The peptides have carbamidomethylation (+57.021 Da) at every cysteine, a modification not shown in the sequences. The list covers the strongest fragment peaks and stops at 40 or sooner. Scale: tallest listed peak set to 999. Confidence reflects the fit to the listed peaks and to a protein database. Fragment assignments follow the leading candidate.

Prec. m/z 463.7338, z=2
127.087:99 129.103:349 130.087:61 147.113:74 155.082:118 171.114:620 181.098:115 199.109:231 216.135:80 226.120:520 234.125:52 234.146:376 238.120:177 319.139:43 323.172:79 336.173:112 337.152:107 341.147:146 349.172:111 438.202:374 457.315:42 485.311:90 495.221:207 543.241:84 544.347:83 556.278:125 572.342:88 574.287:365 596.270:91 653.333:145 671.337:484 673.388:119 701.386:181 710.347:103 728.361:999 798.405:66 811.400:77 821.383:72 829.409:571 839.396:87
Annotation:
y1 147.113
y2 234.146
y3 349.172
y5 574.287
y6 671.337
y6^2 336.173
y7 728.361
y8 829.409
b2 199.109
y1-H2O 129.103
y1-NH3 130.087
y2-H2O 216.135
y5-H2O 556.278
y6-H2O 653.333
y7-H2O 710.347
y8-H2O 811.400
b2-H2O 181.098
b3-H2O 238.120
a2 171.114
GP-CO internal 127.087
GP internal 155.082
PQ internal 226.120
PPQ internal 323.172
PQD internal 341.147
PPQD internal 438.202
Peptide matches:
1. PTGPPQDSK, probability 99%
Mods: none
Theoretical neutral mass: 925.4505 Da
Protein's organism: Homo sapiens
Precursor neutral mass: 925.453 Da

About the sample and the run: Origin (species): Homo sapiens. How were the ions fragmented? By HCD.